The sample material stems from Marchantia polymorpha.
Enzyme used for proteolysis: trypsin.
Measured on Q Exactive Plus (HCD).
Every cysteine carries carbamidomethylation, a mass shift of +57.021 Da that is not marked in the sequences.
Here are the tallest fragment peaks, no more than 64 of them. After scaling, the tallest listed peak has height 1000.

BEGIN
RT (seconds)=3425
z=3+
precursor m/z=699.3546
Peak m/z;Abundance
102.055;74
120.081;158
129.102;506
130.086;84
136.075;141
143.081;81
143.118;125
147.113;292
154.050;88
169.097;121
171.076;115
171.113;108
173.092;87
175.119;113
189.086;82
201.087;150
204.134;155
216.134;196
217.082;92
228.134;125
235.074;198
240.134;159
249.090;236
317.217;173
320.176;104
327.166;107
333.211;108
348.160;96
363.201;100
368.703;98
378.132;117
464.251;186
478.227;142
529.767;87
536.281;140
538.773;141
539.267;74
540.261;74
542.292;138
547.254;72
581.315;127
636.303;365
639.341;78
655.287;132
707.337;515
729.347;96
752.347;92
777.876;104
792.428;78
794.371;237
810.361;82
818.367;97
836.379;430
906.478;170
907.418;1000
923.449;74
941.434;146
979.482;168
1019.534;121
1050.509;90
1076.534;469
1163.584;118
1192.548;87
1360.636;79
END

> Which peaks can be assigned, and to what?
102.06 (Imm-E) | 129.10 (y1-H2O) | 130.09 (y1-NH3) | 143.12 (int GI-CO) | 147.11 (y1) | 169.10 (int PA) | 171.11 (int GI) | 173.09 (int AE-CO) | 201.09 (int AE) | 216.13 (b2) | 320.18 (b7++) | 327.17 (int PASA) | 333.21 (y3) | 363.20 (int APPP) | 368.70 (b8++) | 464.25 (y4) | 478.23 (int PPPAD) | 529.77 (b12-H2O++) | 538.77 (b12++) | 539.27 (y11++) | 542.29 (b6) | 636.30 (y6) | 639.34 (b7) | 707.34 (y7) | 729.35 (y15++) | 777.88 (y16++) | 818.37 (y8-H2O) | 836.38 (y8) | 907.42 (y9) | 1076.53 (b12) | 1192.55 (y12) | 1360.64 (y14)

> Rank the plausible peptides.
{"SKPASAPPPADGIAEAGDMSVK": "90%"}